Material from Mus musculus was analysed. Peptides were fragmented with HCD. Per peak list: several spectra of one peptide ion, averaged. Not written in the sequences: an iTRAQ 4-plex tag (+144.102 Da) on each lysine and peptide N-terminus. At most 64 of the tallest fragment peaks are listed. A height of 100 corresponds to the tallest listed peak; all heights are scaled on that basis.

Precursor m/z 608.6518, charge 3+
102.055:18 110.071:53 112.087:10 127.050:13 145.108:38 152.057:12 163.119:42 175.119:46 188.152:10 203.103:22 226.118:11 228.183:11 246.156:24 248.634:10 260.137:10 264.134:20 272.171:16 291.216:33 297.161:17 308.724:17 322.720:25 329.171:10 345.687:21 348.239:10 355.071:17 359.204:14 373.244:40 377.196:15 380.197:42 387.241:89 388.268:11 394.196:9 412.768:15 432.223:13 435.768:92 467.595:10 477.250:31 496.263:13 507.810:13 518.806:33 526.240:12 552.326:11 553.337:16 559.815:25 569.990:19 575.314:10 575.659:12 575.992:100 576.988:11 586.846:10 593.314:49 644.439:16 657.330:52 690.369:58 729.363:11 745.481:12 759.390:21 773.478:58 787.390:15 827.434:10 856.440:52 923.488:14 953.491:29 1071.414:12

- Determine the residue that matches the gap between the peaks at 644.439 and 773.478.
  Observed 129.039, residue mass 129.043, matched to glutamate (E).

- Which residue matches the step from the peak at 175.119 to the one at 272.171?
  The peaks are 97.052 apart, matching proline (P) with residue mass 97.053.

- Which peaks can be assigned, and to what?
  175.12  y1 +R
272.17  y2 +P
359.20  y3 +S
496.26  y4 +H
248.63  y4++
593.31  y5 +P
297.16  y5++
690.37  y6 +P
345.69  y6++
526.24  y9++ +PPS(ph)
644.44  b3 +VKQ
322.72  b3++
773.48  b4 +E
387.24  b4++
435.77  b5++ +P
759.39  y7-H3PO4
380.20  y7-H3PO4++
856.44  y8-H3PO4
953.49  y9-H3PO4
477.25  y9-H3PO4++
518.81  b7-H3PO4++
745.48  a4
575.99  prec-H3PO4+++
102.06  imm E
110.07  imm H
112.09  imm R-NH3
145.11  whole tag

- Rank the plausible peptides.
  1. VKQEPPS(ph)PPHSPR [0.99]